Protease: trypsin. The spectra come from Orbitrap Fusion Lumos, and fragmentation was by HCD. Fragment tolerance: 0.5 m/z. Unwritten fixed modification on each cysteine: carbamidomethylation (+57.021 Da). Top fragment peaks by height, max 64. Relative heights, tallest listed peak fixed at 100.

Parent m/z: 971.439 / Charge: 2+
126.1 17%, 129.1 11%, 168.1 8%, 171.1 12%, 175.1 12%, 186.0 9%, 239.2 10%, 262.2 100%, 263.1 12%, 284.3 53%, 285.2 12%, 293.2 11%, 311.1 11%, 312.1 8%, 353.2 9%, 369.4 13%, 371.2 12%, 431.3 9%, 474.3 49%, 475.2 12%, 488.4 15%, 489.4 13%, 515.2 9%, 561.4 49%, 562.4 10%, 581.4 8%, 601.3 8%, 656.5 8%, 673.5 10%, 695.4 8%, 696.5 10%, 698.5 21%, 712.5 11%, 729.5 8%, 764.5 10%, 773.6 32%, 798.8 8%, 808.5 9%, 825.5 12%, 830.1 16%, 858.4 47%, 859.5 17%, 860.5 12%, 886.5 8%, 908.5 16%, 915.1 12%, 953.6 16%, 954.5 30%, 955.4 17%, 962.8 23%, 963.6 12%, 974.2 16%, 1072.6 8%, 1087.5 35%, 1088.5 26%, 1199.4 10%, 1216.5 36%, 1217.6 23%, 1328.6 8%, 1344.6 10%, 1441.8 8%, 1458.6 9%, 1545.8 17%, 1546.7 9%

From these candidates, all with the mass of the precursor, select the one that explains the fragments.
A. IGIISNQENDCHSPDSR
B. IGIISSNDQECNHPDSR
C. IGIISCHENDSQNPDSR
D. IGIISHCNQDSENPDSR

IGIISNQENDCHSPDSR, listed as A.

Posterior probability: 99%
Fragment assignments: 175.1 [y1], 262.2 [y2], 474.3 [y4], 561.4 [y5], 698.5 [y6], 858.4 [y7], 1087.5 [y9], 1216.5 [y10], 1344.6 [y11], 1458.6 [y12], 1545.8 [y13], 773.6 [y13++], 830.1 [y14++], 886.5 [y15++], 915.1 [y16++], 171.1 [b2], 284.3 [b3], 764.5 [y13-H2O++], 581.4 [b6-NH3], 369.4 [a4], 962.8 [precursor-H2O++], 475.2 [y4 isotope], 562.4 [y5 isotope], 859.5 [y7 isotope], 1088.5 [y9 isotope], 1217.6 [y10 isotope], 1546.7 [y13 isotope]